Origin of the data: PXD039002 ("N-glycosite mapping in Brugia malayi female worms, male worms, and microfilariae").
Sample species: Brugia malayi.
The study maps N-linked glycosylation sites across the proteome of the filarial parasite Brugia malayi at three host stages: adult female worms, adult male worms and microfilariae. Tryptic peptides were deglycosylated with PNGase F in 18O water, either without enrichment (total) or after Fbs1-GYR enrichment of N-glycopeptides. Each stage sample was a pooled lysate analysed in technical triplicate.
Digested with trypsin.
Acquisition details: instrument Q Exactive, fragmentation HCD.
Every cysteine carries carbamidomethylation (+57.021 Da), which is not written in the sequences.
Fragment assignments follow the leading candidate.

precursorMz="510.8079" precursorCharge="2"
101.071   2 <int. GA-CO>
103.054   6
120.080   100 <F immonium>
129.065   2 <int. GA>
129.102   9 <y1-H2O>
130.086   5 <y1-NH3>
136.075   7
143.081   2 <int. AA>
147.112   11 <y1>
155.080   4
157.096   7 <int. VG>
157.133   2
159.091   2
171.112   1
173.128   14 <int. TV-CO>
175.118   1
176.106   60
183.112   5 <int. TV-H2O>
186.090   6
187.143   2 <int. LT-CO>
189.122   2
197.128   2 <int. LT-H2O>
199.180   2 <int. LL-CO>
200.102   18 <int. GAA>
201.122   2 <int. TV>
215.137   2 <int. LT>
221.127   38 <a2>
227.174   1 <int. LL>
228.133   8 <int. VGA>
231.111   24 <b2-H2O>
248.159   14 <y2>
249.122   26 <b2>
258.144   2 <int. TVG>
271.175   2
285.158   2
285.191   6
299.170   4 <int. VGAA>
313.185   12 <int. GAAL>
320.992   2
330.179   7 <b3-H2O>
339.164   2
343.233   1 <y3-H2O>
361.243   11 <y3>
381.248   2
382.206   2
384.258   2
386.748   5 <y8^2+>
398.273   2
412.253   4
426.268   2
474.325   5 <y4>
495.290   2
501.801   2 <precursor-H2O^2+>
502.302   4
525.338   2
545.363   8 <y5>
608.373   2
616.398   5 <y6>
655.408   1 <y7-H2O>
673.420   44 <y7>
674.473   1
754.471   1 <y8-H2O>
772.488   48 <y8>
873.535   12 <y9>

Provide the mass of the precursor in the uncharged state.
1019.601 Da. Working: subtract the proton mass 1.00728 from the m/z, then multiply by 2.

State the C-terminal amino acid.
Lysine, K.

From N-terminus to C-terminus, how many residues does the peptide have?
Residue count: 10.

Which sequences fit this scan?
FTVGAALLTK - almost certain, 99%

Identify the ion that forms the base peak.
The peak at m/z 120.080 is assigned to F immonium, which represents the immonium ion of phenylalanine.